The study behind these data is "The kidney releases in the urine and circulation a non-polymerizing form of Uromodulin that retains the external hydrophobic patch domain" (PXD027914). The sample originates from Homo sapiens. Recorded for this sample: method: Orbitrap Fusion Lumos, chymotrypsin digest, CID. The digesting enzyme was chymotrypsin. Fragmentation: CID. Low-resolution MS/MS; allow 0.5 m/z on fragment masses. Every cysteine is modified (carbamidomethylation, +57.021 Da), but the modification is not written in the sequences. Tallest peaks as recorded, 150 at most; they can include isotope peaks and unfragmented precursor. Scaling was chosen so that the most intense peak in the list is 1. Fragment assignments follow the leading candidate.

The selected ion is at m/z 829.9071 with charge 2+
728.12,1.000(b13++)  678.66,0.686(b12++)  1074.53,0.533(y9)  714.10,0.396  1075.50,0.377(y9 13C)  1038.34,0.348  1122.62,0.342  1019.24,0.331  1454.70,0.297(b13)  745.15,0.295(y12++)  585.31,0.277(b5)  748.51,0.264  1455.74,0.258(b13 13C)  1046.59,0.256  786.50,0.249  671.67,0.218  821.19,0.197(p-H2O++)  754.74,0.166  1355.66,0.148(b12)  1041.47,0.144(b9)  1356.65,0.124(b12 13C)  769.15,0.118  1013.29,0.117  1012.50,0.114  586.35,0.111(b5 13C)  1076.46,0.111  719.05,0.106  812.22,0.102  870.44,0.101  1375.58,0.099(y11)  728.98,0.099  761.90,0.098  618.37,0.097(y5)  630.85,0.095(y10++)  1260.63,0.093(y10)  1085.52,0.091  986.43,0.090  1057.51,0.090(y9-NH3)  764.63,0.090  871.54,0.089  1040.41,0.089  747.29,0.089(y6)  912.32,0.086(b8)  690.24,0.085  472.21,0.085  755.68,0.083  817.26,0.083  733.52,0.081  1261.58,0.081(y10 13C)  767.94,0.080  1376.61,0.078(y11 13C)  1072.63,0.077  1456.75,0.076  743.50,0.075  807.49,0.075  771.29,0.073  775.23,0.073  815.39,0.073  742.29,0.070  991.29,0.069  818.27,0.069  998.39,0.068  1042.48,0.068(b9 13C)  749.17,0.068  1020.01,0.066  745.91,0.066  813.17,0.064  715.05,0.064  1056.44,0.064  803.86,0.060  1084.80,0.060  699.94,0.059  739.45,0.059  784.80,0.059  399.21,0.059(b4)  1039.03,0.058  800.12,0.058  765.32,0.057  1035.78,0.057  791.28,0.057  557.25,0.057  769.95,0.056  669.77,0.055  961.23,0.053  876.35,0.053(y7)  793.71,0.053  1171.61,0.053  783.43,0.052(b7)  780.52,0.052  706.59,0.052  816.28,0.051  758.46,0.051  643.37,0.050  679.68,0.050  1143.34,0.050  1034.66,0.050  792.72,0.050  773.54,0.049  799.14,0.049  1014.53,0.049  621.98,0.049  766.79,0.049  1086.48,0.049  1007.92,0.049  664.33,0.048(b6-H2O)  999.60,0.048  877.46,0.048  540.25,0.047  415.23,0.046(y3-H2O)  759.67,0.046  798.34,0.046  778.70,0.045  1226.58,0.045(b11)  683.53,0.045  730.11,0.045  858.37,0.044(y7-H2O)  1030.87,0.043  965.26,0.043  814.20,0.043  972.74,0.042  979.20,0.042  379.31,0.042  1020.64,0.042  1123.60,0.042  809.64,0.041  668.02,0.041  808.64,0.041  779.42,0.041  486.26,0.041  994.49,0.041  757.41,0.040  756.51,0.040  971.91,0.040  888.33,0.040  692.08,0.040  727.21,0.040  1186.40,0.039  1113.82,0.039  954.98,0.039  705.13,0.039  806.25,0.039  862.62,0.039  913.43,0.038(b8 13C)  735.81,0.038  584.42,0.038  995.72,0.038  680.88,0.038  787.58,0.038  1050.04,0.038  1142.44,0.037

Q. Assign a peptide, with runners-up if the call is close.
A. AVIDWPTEEGKEVW (99%)

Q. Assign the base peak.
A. m/z 728.12 represents b13++, namely the first 13 residues (AVIDWPTEEGKEV), charge 2+.

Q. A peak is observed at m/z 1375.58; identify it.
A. m/z 1375.58 is y11: the last 11 residues (DWPTEEGKEVW), charge 1+.

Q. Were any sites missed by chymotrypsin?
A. There are none.

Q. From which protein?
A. Retinoid-inducible serine carboxypeptidase (SCPEP1, Q9HB40), residues 27 to 40.